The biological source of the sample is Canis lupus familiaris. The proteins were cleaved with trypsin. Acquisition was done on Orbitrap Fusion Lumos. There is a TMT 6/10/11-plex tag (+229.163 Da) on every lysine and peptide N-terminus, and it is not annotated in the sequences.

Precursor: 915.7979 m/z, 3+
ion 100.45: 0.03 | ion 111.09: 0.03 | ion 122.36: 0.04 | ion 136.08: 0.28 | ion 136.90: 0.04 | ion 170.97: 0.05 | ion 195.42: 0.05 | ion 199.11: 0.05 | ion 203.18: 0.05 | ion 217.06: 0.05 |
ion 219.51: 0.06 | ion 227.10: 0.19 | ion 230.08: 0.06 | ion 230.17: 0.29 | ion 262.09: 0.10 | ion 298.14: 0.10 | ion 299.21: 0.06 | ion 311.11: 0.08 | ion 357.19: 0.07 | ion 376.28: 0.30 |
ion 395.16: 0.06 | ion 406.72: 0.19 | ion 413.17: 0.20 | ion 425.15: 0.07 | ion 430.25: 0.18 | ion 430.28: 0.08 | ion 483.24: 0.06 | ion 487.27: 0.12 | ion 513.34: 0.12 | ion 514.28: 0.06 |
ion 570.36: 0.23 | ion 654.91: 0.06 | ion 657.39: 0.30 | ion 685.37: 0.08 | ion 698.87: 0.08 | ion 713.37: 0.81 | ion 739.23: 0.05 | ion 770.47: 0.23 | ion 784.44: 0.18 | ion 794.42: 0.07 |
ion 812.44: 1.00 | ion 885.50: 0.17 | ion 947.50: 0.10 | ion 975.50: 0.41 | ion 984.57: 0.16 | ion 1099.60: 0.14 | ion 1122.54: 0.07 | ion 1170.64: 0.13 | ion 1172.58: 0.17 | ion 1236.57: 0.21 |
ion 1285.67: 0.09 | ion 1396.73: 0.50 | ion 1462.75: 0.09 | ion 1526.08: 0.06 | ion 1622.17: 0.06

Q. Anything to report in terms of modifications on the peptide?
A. Yes, modified as follows: oxidation on M8.

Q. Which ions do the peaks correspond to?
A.
m/z 136.08: Y immonium
m/z 199.11: int. PE-CO
m/z 227.10: int. PE
m/z 230.17: intact tag
m/z 262.09: int. M[Oxidation]N
m/z 298.14: int. PEA
m/z 311.11: int. YM[Oxidation]
m/z 376.28: y1
m/z 413.17: int. EGPE
m/z 425.15: int. YM[Oxidation]N
m/z 430.25: b2
m/z 487.27: b3
m/z 513.34: y2
m/z 570.36: y3
m/z 657.39: y4
m/z 685.37: a5
m/z 698.87: y11++
m/z 713.37: b5
m/z 770.47: y5
m/z 784.44: a6
m/z 794.42: b6-H2O
m/z 812.44: b6
m/z 885.50: y6
m/z 947.50: a7
m/z 975.50: b7
m/z 984.57: y7
m/z 1099.60: y8
m/z 1122.54: b8
m/z 1170.64: y9
m/z 1172.58: b9-CH4SO
m/z 1236.57: b9
m/z 1285.67: b10-CH4SO
m/z 1396.73: y11

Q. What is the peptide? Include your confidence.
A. AEGPEVYM[Oxidation]NLPEADVDISGHK
Confidence: 0.99

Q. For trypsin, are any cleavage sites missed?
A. There are none.

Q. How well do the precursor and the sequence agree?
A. The expected m/z is 915.7984, making the error -0.5 ppm.

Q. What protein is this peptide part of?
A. AHNAK nucleoprotein (AHNAK, A0A8C0MJ24), residues 763 to 783 (not unique: other genes encoding it, 2).